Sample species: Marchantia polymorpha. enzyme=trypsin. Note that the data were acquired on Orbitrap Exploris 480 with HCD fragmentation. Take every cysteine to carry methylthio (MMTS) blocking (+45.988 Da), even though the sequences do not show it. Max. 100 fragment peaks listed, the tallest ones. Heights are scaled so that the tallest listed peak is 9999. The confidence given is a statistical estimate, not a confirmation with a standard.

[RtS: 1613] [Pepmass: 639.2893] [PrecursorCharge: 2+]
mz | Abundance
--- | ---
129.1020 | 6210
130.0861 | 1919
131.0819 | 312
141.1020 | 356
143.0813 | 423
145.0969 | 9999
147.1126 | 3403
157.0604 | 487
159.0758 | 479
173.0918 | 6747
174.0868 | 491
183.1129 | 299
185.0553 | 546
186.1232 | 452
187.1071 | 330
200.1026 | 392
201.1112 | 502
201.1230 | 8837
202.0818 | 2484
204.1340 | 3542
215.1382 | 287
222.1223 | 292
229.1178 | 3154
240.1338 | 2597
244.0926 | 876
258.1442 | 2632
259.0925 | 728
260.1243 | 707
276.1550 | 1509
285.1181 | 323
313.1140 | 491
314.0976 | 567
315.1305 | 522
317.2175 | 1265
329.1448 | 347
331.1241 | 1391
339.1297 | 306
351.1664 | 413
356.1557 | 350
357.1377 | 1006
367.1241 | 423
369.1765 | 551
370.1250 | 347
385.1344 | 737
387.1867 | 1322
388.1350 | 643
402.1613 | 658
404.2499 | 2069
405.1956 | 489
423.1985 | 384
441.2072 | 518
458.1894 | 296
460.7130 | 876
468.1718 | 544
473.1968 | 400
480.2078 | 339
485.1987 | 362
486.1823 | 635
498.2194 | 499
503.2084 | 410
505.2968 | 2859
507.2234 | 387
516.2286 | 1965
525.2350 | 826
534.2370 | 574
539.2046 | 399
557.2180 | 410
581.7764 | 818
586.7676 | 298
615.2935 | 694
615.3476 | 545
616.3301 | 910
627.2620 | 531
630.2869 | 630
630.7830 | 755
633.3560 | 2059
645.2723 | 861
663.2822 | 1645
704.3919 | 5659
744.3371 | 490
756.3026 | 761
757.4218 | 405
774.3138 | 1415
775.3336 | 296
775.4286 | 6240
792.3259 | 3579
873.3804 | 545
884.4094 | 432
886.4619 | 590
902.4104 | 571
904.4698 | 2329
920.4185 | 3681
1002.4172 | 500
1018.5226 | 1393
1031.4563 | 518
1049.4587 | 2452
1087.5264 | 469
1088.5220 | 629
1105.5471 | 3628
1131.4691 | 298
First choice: DLEKEEEEEK (high, 99%)
Monoisotopic mass: 1276.5671 Da; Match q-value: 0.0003; Taxon: Marchantia polymorpha; Measured neutral mass: 1276.564 Da
Interpreted peaks: y_1-18 at 129.1020 | y_1-17 at 130.0861 | y_1 at 147.1126 | a_2 at 201.1230 | b_2 at 229.1178 | y_2-18 at 258.1442 | y_2 at 276.1550 | int. EEE-18 at 370.1250 | y_3-18 at 387.1867 | int. EEE at 388.1350 | y_3 at 405.1956 | y_7(2+) at 460.7130 | y_4-18 at 516.2286 | y_8(2+) at 525.2350 | y_4 at 534.2370 | y_9(2+) at 581.7764 | b_5 at 615.2935 | prec-18(2+) at 630.2869 | prec-17(2+) at 630.7830 | y_5-18 at 645.2723 | y_5 at 663.2822 | b_6 at 744.3371 | y_6-18 at 774.3138 | y_6 at 792.3259 | b_7 at 873.3804 | y_7-18 at 902.4104 | y_7 at 920.4185 | b_8 at 1002.4172 | y_8-18 at 1031.4563 | y_8 at 1049.4587 | b_9 at 1131.4691
Likely co-fragmented peptide: TASNEAAQTSIGK/2 at m/z 639.32, with b_2 at 173.0918 | y_2 at 204.1340 | b_3 at 260.1243 | y_3 at 317.2175 | y_4 at 404.2499 | b_5 at 503.2084 | y_5 at 505.2968 | y_6 at 633.3560 | y_7 at 704.3919 | y_8 at 775.4286 | y_9 at 904.4698 | y_11 at 1105.5471